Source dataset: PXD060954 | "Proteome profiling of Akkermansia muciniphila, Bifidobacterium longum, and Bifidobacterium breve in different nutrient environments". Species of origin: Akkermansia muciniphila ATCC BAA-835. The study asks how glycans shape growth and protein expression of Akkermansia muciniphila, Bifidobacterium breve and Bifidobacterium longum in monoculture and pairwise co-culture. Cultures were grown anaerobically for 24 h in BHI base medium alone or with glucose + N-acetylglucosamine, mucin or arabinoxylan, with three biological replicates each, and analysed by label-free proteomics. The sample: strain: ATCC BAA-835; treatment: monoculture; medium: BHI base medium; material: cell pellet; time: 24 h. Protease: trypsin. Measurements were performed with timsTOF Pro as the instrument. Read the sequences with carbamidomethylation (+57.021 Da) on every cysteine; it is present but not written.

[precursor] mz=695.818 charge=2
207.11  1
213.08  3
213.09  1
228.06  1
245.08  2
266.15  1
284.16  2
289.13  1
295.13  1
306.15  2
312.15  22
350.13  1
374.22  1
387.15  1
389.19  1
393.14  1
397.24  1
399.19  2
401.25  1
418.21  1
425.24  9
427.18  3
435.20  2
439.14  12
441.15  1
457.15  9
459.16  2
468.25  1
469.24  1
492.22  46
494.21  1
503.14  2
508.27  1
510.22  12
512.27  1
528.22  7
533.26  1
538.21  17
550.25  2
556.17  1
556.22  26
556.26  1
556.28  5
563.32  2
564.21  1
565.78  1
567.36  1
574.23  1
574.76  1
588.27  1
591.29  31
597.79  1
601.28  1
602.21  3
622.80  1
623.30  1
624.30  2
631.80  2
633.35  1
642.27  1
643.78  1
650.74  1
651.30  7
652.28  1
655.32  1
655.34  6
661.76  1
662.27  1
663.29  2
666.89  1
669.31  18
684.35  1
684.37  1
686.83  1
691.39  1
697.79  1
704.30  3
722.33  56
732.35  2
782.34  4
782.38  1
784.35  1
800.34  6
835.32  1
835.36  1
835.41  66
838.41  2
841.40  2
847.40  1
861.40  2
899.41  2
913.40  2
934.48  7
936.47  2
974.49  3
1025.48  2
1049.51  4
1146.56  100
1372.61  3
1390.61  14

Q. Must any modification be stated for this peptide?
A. Nope.

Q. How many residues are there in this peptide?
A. 12 residues.

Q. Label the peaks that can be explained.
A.
m/z 213.09: int(DP)
m/z 245.08: b2
m/z 289.13: y2-NH3
m/z 312.15: int(PDV)
m/z 418.21: y7^2
m/z 425.24: int(PDVI)
m/z 427.18: int(DPDV)
m/z 435.20: y3
m/z 439.14: b4-H2O
m/z 457.15: b4
m/z 492.22: y4
m/z 528.22: a5
m/z 538.21: b5-H2O
m/z 556.22: b5
m/z 556.28: int(PDVIM)
m/z 591.29: y5
m/z 651.30: b6-H2O
m/z 669.31: b6
m/z 722.33: y6
m/z 782.34: b7-H2O
m/z 800.34: b7
m/z 835.41: y7
m/z 899.41: b8
m/z 934.48: y8
m/z 1049.51: y9
m/z 1146.56: y10

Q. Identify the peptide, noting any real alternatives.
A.
#1 EDPDVIMVGEMR (99%)

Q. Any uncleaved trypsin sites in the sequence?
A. None were missed.